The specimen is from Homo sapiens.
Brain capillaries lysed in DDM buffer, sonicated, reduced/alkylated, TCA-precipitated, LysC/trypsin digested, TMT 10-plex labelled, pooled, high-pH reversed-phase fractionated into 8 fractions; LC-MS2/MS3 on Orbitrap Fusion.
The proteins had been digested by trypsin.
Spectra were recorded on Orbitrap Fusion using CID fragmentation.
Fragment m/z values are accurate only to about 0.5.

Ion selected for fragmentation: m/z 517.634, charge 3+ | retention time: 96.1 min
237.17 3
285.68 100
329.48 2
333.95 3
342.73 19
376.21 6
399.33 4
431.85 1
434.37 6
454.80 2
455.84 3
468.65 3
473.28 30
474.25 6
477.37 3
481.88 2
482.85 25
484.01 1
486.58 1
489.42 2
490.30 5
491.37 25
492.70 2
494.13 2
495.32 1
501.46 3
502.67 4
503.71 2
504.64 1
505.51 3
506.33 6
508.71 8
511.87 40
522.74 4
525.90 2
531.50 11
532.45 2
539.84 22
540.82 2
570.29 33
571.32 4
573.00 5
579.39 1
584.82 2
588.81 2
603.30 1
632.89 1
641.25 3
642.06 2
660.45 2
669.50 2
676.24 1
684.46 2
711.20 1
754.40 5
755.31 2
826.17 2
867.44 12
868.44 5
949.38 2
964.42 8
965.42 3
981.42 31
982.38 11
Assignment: DFHQLLLNPPK[+229.1629], 99%
Modifications: a TMT 6/10/11-plex tag on K11 | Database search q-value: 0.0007 | Precursor neutral mass: 1549.880 Da | Order taken from the database: D1-L5
Peak identities: 237.17 [y2^2], 285.68 [y3^2], 342.73 [y4^2], 376.21 [y1], 399.33 [y5^2], 434.37 [b7^2], 455.84 [y6^2], 473.28 [y2], 474.25 [y2+i], 491.37 [b8^2], 511.87 [precursor-H2O^3], 531.50 [b9-NH3^2], 539.84 [b9^2], 570.29 [y3], 571.32 [y3+i], 641.25 [b5], 684.46 [y4], 754.40 [b6], 755.31 [b6+i], 867.44 [b7], 868.44 [b7+i], 964.42 [b8-NH3], 965.42 [b8-NH3+i], 981.42 [b8], 982.38 [b8+i]